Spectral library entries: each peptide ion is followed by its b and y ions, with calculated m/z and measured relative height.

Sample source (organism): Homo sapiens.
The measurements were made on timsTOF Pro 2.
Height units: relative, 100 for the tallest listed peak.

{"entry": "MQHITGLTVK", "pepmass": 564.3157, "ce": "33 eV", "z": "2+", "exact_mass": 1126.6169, "mz": [347.229, 397.165, 510.249, 517.334, 611.297, 618.382, 668.318, 731.466, 781.403, 868.525, 882.450, 981.519], "rel_int": [64, 95, 23, 22, 33, 100, 30, 47, 44, 49, 26, 20], "ann": ["y3+", "b3+", "b4+", "y5+", "b5+", "y6+", "b6+", "y7+", "b7+", "y8+", "b8+", "b9+"]}

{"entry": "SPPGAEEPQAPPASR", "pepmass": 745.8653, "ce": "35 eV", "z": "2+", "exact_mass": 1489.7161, "mz": [410.203, 430.241, 527.294, 539.246, 668.289, 726.389, 823.442, 893.400, 952.485, 964.437, 1081.527, 1152.564, 1209.586, 1229.580, 1306.639], "rel_int": [63, 87, 100, 64, 43, 40, 43, 39, 27, 39, 41, 32, 45, 52, 14], "ann": ["b5+", "y4+", "y5+", "b6+", "b7+", "y7+", "y8+", "b9+", "y9+", "b10+", "y10+", "y11+", "y12+", "b13+", "y13+"]}

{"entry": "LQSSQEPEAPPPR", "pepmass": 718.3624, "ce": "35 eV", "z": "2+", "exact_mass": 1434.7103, "mz": [242.150, 329.182, 369.224, 466.277, 537.314, 544.273, 673.315, 763.410, 892.452, 899.411, 970.448, 1020.511, 1107.543, 1194.575], "rel_int": [38, 48, 28, 91, 42, 44, 100, 52, 32, 22, 17, 23, 20, 44], "ann": ["b2+", "b3+", "y3+", "y4+", "y5+", "b5+", "b6+", "y7+", "y8+", "b8+", "b9+", "y9+", "y10+", "y11+"]}

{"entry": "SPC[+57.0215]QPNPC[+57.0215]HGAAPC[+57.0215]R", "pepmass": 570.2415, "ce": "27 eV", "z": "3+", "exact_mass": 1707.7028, "mz": [345.123, 384.682, 513.224, 570.234, 570.245, 574.277, 618.772, 631.298, 941.360, 1139.483], "rel_int": [44, 72, 100, 98, 58, 35, 73, 67, 46, 62], "ann": ["b3+", "y7++", "y9++", "b5+", "y10++", "y5+", "y11++", "y6+", "b8+", "y10+"]}

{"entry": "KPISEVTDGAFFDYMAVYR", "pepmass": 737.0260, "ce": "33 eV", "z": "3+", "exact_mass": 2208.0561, "mz": [437.251, 508.288, 532.747, 555.314, 639.328, 654.382, 704.343, 802.392, 892.403, 917.419, 927.478, 998.515, 1064.487, 1145.584, 1211.555], "rel_int": [47, 67, 75, 36, 100, 22, 44, 31, 44, 72, 26, 44, 56, 28, 26], "ann": ["y3+", "y4+", "y8++", "b5+", "y5+", "b6+", "b13++", "y6+", "y15++", "y7+", "b9+", "b10+", "y8+", "b11+", "y9+"]}

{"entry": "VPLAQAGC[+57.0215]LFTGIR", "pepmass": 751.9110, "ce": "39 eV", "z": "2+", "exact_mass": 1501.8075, "mz": [310.213, 345.224, 381.250, 446.272, 509.308, 580.345, 593.341, 637.367, 866.455, 910.482, 923.477, 994.514, 1122.572, 1193.609, 1306.694], "rel_int": [53, 100, 50, 69, 50, 47, 62, 45, 69, 79, 62, 79, 75, 69, 72], "ann": ["b3+", "y3+", "b4+", "y4+", "b5+", "b6+", "y5+", "b7+", "y7+", "b9+", "y8+", "y9+", "y10+", "y11+", "y12+"]}

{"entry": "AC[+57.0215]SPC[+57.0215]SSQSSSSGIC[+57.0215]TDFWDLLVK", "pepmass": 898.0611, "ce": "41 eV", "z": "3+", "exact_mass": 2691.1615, "mz": [246.181, 359.265, 416.160, 472.349, 576.190, 587.376, 648.818, 663.223, 705.360, 750.255, 773.456, 864.419, 878.313, 920.524, 965.345, 1035.551, 1052.377, 1136.599, 1187.538, 1226.441, 1231.054, 1283.463, 1296.629, 1396.547, 1409.713], "rel_int": [100, 43, 75, 20, 25, 50, 38, 50, 58, 30, 57, 24, 57, 72, 100, 11, 60, 32, 43, 43, 61, 46, 50, 49, 10], "ann": ["y2+", "y3+", "b4+", "y4+", "b5+", "y5+", "y10++", "b6+", "y11++", "b7+", "y6+", "y15++", "b8+", "y7+", "b9+", "y8+", "b10+", "y9+", "y21++", "b12+", "y22++", "b13+", "y10+", "b14+", "y11+"]}

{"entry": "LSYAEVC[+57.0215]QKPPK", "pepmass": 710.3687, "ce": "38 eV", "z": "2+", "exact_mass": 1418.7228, "mz": [341.218, 364.187, 435.224, 469.313, 597.372, 757.403, 856.471, 951.424, 985.514, 1056.551, 1176.572], "rel_int": [100, 35, 30, 46, 41, 35, 39, 20, 25, 26, 27], "ann": ["y3+", "b3+", "b4+", "y4+", "y5+", "y6+", "y7+", "b8+", "y8+", "y9+", "b10+"]}

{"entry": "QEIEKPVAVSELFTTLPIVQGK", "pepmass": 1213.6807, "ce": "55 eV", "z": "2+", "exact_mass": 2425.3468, "mz": [332.193, 431.261, 641.398, 754.482, 855.530, 994.557], "rel_int": [84, 91, 64, 34, 100, 41], "ann": ["y3+", "y4+", "y6+", "y7+", "y8+", "b9+"]}

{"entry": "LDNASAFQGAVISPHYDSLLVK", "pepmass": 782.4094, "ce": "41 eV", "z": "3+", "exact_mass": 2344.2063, "mz": [229.118, 343.161, 414.198, 472.349, 487.769, 501.230, 536.295, 559.381, 572.267, 579.811, 636.353, 674.408, 685.888, 719.336, 721.406, 749.917, 813.946, 836.410, 837.472, 887.480, 904.416, 922.999, 937.439, 966.515, 974.531, 975.453, 1002.033, 1059.055, 1071.583, 1074.521, 1116.568, 1158.615, 1271.699, 1498.826, 1626.885], "rel_int": [53, 47, 36, 25, 63, 22, 100, 89, 20, 6, 50, 35, 35, 62, 46, 73, 60, 63, 52, 39, 22, 53, 39, 23, 59, 45, 35, 34, 26, 60, 63, 29, 57, 23, 23], "ann": ["b2+", "b3+", "b4+", "y4+", "y8++", "b5+", "y9++", "y5+", "b6+", "y10++", "y11++", "y6+", "y12++", "b7+", "y13++", "y14++", "y15++", "b16++", "y7+", "y16++", "b9+", "y17++", "b18++", "y18++", "y8+", "b10+", "y19++", "y20++", "y9+", "b11+", "y21++", "y10+", "y11+", "y14+", "y15+"]}

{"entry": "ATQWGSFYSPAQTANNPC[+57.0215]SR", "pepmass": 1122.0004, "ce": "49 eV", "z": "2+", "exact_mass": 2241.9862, "mz": [519.234, 544.251, 631.283, 778.352, 1028.447, 1125.500, 1215.553, 1465.649], "rel_int": [100, 51, 71, 54, 46, 70, 53, 38], "ann": ["y4+", "b5+", "b6+", "b7+", "b9+", "b10+", "y11+", "y13+"]}